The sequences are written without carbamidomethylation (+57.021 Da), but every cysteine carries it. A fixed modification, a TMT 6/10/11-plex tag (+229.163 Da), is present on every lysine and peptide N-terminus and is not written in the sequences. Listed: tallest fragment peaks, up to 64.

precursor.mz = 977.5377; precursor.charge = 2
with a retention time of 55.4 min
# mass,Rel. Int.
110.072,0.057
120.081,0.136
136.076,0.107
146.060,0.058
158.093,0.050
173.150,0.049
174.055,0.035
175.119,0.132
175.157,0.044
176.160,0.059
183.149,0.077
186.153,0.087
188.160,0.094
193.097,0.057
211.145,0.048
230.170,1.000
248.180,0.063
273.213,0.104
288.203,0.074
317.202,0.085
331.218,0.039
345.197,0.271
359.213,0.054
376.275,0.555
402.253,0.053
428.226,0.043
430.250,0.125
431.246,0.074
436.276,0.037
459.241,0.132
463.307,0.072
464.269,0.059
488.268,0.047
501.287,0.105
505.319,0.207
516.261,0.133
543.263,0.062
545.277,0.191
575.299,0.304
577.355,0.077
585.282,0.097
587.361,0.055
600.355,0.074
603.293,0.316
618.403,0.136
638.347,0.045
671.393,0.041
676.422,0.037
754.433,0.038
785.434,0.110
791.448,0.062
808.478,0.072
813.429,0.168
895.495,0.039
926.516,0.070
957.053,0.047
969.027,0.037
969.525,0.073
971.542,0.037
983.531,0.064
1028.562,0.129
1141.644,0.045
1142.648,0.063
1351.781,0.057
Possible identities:
- DNGSPILGYW(+3.99)LEK (prob. 0.90)
PTMs: oxidation to kynurenine on W10; Molecular formula: C84[13C]8H142N18[15N]2O26; Calculated monoisotopic mass: 1953.0613 Da; Precursor mass error: -0.2 ppm; Intensity explained: 66%; Bond coverage: 11 of 12; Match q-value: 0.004; Protein match: Titin (Ttn, A2ASS6); Position in protein: 16717-16729; Taxon: Mus musculus; Measured neutral mass: 1953.061 Da; Order taken from the database: P5-I6
Annotation:
136.076 immonium Y
183.149 internal PI-28
211.145 internal PI
230.170 cleaved tag
317.202 a1
345.197 b1
376.275 y1
431.246 a2
459.241 b2
488.268 a3
505.319 y2
516.261 b3
575.299 a4
585.282 b4-18
603.293 b4
618.403 y3
785.434 a6
791.448 y4-17
808.478 y4
813.429 b6
926.516 b7
969.027 precursor-17(2+)
969.525 precursor-17(2+) isotope
971.542 y5
983.531 b8
1028.562 y6
1141.644 y7
1142.648 y7 isotope
1351.781 y9

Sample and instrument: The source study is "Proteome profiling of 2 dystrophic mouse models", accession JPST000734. Biological source: Mus musculus. The sample: strain: C57BL/6 background; material: tibialis anterior muscle; health: mixed: healthy and Duchenne muscular dystrophy models; time: 80 weeks of age; multiplexed genotypes: wild type, mdx, mdx52 (3 mice each); fraction: IEF fraction 35. The protease used was trypsin. These are HCD spectra acquired on Q Exactive.